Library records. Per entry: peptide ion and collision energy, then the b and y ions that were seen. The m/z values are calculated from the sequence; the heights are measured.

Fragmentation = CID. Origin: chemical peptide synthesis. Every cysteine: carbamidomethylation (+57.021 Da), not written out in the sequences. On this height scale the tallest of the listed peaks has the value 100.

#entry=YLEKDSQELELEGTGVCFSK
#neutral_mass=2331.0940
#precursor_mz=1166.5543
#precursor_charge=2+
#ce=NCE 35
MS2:
855.403 <100> "y8"
1097.530 <75> "y10"
984.445 <53> "y9"
1477.706 <51> "b12"
1226.572 <48> "y11"
963.959 <44> "y17²⁺"
1235.579 <40> "b10"
1339.656 <37> "y12"
1028.481 <35> "y18²⁺"
1348.663 <33> "b11"
1106.536 <32> "b9"
1683.789 <29> "y15"
541.244 <26> "y4"
993.452 <24> "b8"
1468.699 <23> "y13"
1798.816 <23> "y16"
697.334 <22> "y6"
649.319 <18> "b5"
1791.865 <14> "b16"
864.410 <12> "b7"
798.381 <10> "y7"
1534.727 <10> "b13"
1635.775 <9> "b14"
381.213 <8> "y3"
1596.757 <7> "y14"
640.312 <6> "y5"
846.902 <6> "b15²⁺"
406.197 <5> "b3"
534.292 <5> "b4"
798.882 <5> "y14²⁺"
976.451 <5> "b17²⁺"
1049.985 <5> "b18²⁺"
1085.023 <5> "y19²⁺"
736.351 <4> "b6"
842.398 <3> "y15²⁺"
1093.502 <3> "b19²⁺"
1692.796 <3> "b15"
618.293 <2> "b10²⁺"
674.835 <2> "b11²⁺"
818.391 <2> "b14²⁺"
896.436 <2> "b16²⁺"
899.912 <2> "y16²⁺"
1951.895 <2> "b17"

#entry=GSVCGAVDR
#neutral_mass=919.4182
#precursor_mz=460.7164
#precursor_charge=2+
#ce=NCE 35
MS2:
389.214 <100> "y3"
677.304 <80> "y6"
517.273 <79> "y5"
339.155 <28> "y6²⁺"
404.160 <23> "b4"
290.146 <17> "y2"
175.119 <7> "y1"
631.287 <7> "b7"
244.129 <6> "b3"
532.218 <6> "b6"
776.372 <5> "y7"
432.206 <4> "y8²⁺"
746.314 <4> "b8"

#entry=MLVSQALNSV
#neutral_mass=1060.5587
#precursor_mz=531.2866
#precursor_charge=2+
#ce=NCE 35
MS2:
503.282 <100> "y5"
743.412 <60> "b7"
718.373 <47> "y7"
344.200 <45> "b3"
559.291 <40> "b5"
432.245 <34> "y4"
630.328 <32> "b6"
319.161 <30> "y3"
857.455 <26> "b8"
631.341 <23> "y6"
944.487 <23> "b9"
245.132 <21> "b2"
205.118 <17> "y2"
431.232 <13> "b4"
817.441 <9> "y8"
930.525 <2> "y9"

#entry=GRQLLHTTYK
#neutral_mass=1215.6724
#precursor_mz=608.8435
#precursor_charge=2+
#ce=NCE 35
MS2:
568.357 <100> "b5"
535.791 <95> "b9²⁺"
705.415 <80> "b6"
512.271 <67> "y4"
454.259 <46> "b8²⁺"
907.511 <39> "b8"
762.414 <36> "y6"
411.224 <34> "y3"
806.463 <33> "b7"
649.330 <32> "y5"
310.176 <30> "y2"
1070.574 <30> "b9"
580.333 <25> "y9²⁺"
403.735 <22> "b7²⁺"
455.272 <18> "b4"
1003.557 <14> "y8"
353.211 <13> "b6²⁺"
381.711 <9> "y6²⁺"
502.282 <8> "y8²⁺"
214.130 <5> "b2"
342.188 <5> "b3"
875.499 <5> "y7"
438.253 <4> "y7²⁺"
325.169 <3> "y5²⁺"

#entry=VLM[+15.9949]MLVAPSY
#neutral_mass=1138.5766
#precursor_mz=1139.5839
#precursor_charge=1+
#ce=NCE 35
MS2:
774.425 <100> "b7"
703.388 <28> "b6"
958.510 <19> "b9"
604.320 <11> "b5"
491.236 <3> "b4"
871.478 <2> "b8"
360.195 <1> "b3"
437.203 <1> "y4"
927.431 <1> "y8"

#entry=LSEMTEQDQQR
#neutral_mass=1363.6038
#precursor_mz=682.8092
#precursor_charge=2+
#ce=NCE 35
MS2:
674.322 <100> "y5"
904.412 <30> "y7"
803.364 <19> "y6"
1035.452 <15> "y8"
431.236 <14> "y3"
546.263 <14> "y4"
626.267 <9> "y10²⁺"
934.382 <8> "b8"
582.751 <7> "y9²⁺"
303.178 <5> "y2"
461.206 <5> "b4"
518.230 <5> "y8²⁺"
330.166 <4> "b3"
819.355 <4> "b7"
562.254 <3> "b5"
1062.441 <3> "b9"
1164.495 <3> "y9"
1190.499 <3> "b10"
452.710 <1> "y7²⁺"
691.297 <1> "b6"

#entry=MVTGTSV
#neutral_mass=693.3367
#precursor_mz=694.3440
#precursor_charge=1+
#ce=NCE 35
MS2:
464.235 <100> "y5"
490.233 <66> "b5"
577.265 <51> "b6"
332.164 <7> "b3"
363.187 <7> "y4"
389.185 <6> "b4"
306.166 <4> "y3"
563.304 <4> "y6"
205.118 <1> "y2"
231.116 <1> "b2"

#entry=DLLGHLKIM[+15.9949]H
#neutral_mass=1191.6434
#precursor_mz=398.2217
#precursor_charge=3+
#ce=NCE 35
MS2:
482.773 <100> "y8²⁺"
426.231 <17> "y7²⁺"
229.118 <10> "b2"
544.291 <3> "y4"
156.077 <1> "y1"
329.191 <1> "y5²⁺"
342.202 <1> "b3"

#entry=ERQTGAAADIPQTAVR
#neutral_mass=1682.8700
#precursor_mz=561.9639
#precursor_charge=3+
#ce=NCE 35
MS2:
671.383 <100> "y6"
507.254 <95> "b10²⁺"
336.195 <39> "y6²⁺"
900.417 <18> "b9"
450.712 <16> "b9²⁺"
1013.501 <14> "b10"
755.386 <13> "b15²⁺"
393.199 <9> "b8²⁺"
899.495 <6> "y8"
785.390 <5> "b8"
446.272 <4> "y4"
705.852 <4> "b14²⁺"
784.468 <4> "y7"
274.187 <3> "y2"
345.224 <3> "y3"
485.769 <3> "y9²⁺"
574.331 <3> "y5"
619.810 <3> "b12²⁺"
714.353 <3> "b7"
175.119 <2> "y1"
357.680 <2> "b7²⁺"
521.288 <2> "y10²⁺"
643.316 <2> "b6"

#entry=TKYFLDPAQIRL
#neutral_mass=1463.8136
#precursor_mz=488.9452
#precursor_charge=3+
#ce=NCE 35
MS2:
349.221 <100> "y6²⁺"
529.346 <57> "y4"
667.367 <51> "b11²⁺"
468.745 <50> "b8²⁺"
768.393 <46> "b6"
384.700 <35> "b6²⁺"
401.287 <31> "y3"
406.735 <24> "y7²⁺"
433.226 <24> "b7²⁺"
697.436 <23> "y6"
463.277 <19> "y8²⁺"
618.343 <18> "y10²⁺"
653.366 <17> "b5"
532.774 <13> "b9²⁺"
600.383 <11> "y5"
540.282 <9> "b4"
197.110 <8> "b3²⁺"
230.150 <8> "b2"
288.203 <6> "y2"
393.213 <6> "b3"
300.695 <5> "y5²⁺"
327.186 <5> "b5²⁺"
589.316 <5> "b10²⁺"
812.462 <5> "y7"
936.483 <5> "b8"
265.176 <4> "y4²⁺"
682.390 <4> "y11²⁺"
201.147 <2> "y3²⁺"
536.811 <2> "y9²⁺"
865.445 <2> "b7"

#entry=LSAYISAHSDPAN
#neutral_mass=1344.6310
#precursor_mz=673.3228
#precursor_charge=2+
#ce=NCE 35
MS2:
1045.495 <100> "b10"
607.296 <35> "b12²⁺"
798.338 <34> "y8"
301.151 <30> "y3"
548.308 <19> "b5"
911.422 <17> "y9"
571.777 <16> "b11²⁺"
435.224 <14> "b4"
1213.585 <9> "b12"
711.306 <7> "y7"
843.436 <7> "b8"
573.265 <6> "y11²⁺"
616.781 <6> "y12²⁺"
640.269 <6> "y6"
1074.485 <6> "y10"
930.468 <5> "b9"
456.215 <4> "y9²⁺"
503.210 <4> "y5"
523.251 <4> "b10²⁺"
1145.522 <4> "y11"
537.746 <3> "y10²⁺"
635.340 <3> "b6"
706.377 <3> "b7"
272.160 <2> "b3"
399.672 <2> "y8²⁺"
416.178 <2> "y4"
1142.548 <2> "b11"
1232.554 <1> "y12"

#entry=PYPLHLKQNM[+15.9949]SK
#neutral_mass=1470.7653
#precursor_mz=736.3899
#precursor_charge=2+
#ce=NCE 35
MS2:
606.332 <100> "y10²⁺"
1001.520 <14> "y8"
721.403 <13> "b6"
864.461 <10> "y7"
1211.656 <10> "y10"
687.864 <9> "y11²⁺"
751.377 <9> "y6"
501.263 <7> "y8²⁺"
608.319 <7> "b5"
623.282 <6> "y5"
663.337 <5> "b11²⁺"
261.123 <4> "b2"
849.498 <4> "b7"
471.260 <3> "b4"
495.223 <3> "y4"
358.176 <2> "b3"
557.805 <2> "y9²⁺"
619.821 <2> "b10²⁺"
977.557 <2> "b8"
1091.600 <2> "b9"
1114.604 <2> "y9"

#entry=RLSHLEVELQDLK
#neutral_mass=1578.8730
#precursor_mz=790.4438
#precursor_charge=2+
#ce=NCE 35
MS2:
660.849 <100> "b11²⁺"
1320.691 <66> "b11"
964.521 <46> "b8"
736.410 <34> "b6"
835.478 <31> "b7"
717.391 <25> "b12²⁺"
616.366 <24> "y5"
482.764 <23> "b8²⁺"
745.409 <23> "y6"
1077.605 <22> "b9"
1205.664 <19> "b10"
260.197 <15> "y2"
607.367 <15> "b5"
1433.775 <14> "b12"
603.336 <13> "b10²⁺"
844.477 <13> "y7"
357.224 <10> "b3"
375.224 <9> "y3"
539.306 <9> "b9²⁺"
494.283 <8> "b4"
503.282 <7> "y4"
973.520 <6> "y8"
418.243 <5> "b7²⁺"
1086.604 <5> "y9"
368.709 <4> "b6²⁺"
422.742 <3> "y7²⁺"
655.851 <3> "y11²⁺"
712.393 <3> "y12²⁺"
270.192 <2> "b2"
487.264 <2> "y8²⁺"
612.335 <2> "y10²⁺"
1223.663 <2> "y10"
1310.695 <2> "y11"
1423.779 <2> "y12"
373.208 <1> "y6²⁺"
543.806 <1> "y9²⁺"